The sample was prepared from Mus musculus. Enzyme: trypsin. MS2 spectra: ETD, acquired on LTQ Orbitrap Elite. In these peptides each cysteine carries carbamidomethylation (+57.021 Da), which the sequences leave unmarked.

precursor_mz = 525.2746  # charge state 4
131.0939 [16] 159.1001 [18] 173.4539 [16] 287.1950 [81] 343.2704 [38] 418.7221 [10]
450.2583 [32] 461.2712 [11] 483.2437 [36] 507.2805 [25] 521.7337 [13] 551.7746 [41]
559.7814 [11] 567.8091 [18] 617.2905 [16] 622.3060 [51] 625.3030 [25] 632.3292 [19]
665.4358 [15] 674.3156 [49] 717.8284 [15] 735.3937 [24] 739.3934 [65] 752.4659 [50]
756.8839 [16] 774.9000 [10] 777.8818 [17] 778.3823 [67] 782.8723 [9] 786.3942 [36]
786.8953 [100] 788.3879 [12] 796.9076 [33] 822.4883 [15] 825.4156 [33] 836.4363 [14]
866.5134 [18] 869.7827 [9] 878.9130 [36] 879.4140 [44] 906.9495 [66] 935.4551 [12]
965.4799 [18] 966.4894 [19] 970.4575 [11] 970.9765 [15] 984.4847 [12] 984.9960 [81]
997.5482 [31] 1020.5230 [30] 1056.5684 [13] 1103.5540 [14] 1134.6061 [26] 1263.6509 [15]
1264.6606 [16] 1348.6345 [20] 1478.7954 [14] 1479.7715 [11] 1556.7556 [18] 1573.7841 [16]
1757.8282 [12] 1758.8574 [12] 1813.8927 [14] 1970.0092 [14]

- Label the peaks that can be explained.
  z1 131.0939
z2 287.1950
c3 343.2704
z7^2+ 418.7221
z3 450.2583
z8^2+ 483.2437
z4 507.2805
z9^2+ 551.7746
c10^2+ 567.8091
z10^2+ 617.2905
z5 622.3060
c11^2+ 632.3292
c6 665.4358
z11^2+ 674.3156
z12^2+ 717.8284
z6 735.3937
c13^2+ 739.3934
c7 752.4659
c14^2+ 796.9076
c15^2+ 825.4156
z7 836.4363
c8 866.5134
z15^2+ 878.9130
z15^2+ isotope 879.4140
c16^2+ 906.9495
z16^2+ 935.4551
z8 965.4799
z8+H 966.4894
c17^2+ 984.9960
c9 997.5482
z9+H 1103.5540
c10 1134.6061
c11 1263.6509
c11 isotope 1264.6606
z11+H 1348.6345
z15+H 1757.8282

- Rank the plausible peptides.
  LVLQPPSNMHETLDGYRK
Confidence: 0.99
Alternatives: none